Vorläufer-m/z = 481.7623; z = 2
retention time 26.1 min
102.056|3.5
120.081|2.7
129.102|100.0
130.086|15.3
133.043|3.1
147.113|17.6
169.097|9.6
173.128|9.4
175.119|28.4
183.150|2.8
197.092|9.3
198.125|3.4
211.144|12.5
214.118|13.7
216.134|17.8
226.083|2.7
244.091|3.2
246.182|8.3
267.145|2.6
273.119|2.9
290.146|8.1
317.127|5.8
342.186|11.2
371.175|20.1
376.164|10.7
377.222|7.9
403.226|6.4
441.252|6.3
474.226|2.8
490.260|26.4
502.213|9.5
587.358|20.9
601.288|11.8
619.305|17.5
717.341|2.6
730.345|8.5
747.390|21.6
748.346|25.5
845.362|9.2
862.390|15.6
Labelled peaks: y1+ +K (147.113); y2+ +V (246.182); y3+ +M (377.222); y5+ +PL (587.358); y6+ +C[+57.0215] (747.390); b2+ +SK (216.134); b3+ +C[+57.0215] (376.164); b6+ +PLM (717.341); y1-H2O+ (129.102); y1-NH3+ (130.086); b2-H2O+ (198.125); PLM internal (342.186); C[+57.0215]PL internal (371.175); PLMV internal (441.252); C[+57.0215]PLM internal (502.213); imm C(cam) (133.043)
Leading candidate: SKC[+57.0215]PLMVK
Certainty: confident
Close rivals: nothing close
Modified residues: carbamidomethylation on C3; Precursor error: +1.2 ppm; Backbone bonds with an ion: 5 of 7; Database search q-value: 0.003; Protein match: Transthyretin (TTR, P02766); Organism: Homo sapiens; Measured neutral mass: 961.510 Da; Residues the ladder does not order: S1-K2, P4-L5

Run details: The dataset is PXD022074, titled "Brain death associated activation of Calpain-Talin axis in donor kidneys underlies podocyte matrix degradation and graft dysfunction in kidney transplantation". The sample material stems from Homo sapiens. The study asks whether proteolytic degradation of podocyte cytoskeletal proteins in kidneys donated after brain death relates to post-transplant graft dysfunction. Pooled donor kidney biopsies from suboptimal and good outcome groups were separated by SDS-PAGE, and gel lanes were cut into slices for protein topography and migration analysis (PROTOMAP). Each pool was run in two aliquot lanes. Sample details: run type: fraction series; material: kidney cortex biopsy, pooled; fraction: gel slice 13. Proteolysis: trypsin. The instrument used was Q Exactive HF.